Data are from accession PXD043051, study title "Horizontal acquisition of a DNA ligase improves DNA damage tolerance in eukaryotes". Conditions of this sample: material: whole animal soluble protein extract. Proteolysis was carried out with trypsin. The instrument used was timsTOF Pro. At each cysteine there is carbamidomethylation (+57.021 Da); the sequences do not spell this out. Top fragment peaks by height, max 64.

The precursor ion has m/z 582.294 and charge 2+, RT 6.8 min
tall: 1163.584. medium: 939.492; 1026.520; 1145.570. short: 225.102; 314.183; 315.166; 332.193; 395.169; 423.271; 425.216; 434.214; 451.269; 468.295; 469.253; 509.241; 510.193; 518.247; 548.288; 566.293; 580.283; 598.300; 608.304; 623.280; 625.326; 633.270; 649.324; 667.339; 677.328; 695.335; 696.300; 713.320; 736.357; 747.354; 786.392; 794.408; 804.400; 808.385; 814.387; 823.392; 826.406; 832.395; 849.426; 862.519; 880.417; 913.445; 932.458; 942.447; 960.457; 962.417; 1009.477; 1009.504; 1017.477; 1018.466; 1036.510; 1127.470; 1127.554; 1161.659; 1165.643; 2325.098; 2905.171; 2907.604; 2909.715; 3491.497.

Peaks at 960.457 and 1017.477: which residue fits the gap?
The peaks are 57.020 apart, matching glycine (G) with residue mass 57.021.

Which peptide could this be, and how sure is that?
* HSLLDEHQGK (prob. 99%)

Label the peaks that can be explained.
parent (1163.584), y9 (1026.520), y8 (939.492), b6 (695.335), y7 (826.406), b5 (566.293), b7 (832.395), b8 (960.457), a7 (804.400), y5 (598.300), y6 (713.320), y3-H2O (314.183), b8-H2O (942.447), y9-NH3 (1009.504), a6 (667.339), b7-H2O (814.387), y4 (469.253), a8 (932.458), y3-NH3 (315.166), y5-H2O (580.283), b6-H2O (677.328), b4 (451.269), internal DEHQ (510.193), y3 (332.193), b9^2 (509.241), y6-NH3 (696.300), b5-H2O (548.288), internal EHQ (395.169), a4 (423.271), b9 (1017.477)

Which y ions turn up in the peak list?
y3, y4, y5, y6, y7, y8 and y9.

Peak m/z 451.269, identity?
That peak, m/z 451.269, is b4: the first 4 residues (HSLL), charge 1+.

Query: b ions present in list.
b4, b5, b6, b7, b8 and b9.

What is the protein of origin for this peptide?
Beta-lactamase-related domain-containing protein (XAT740_LOCUS18902, A0A814PXH8, Adineta ricciae), residues 526 to 535; number of other genes with the same peptide: 3.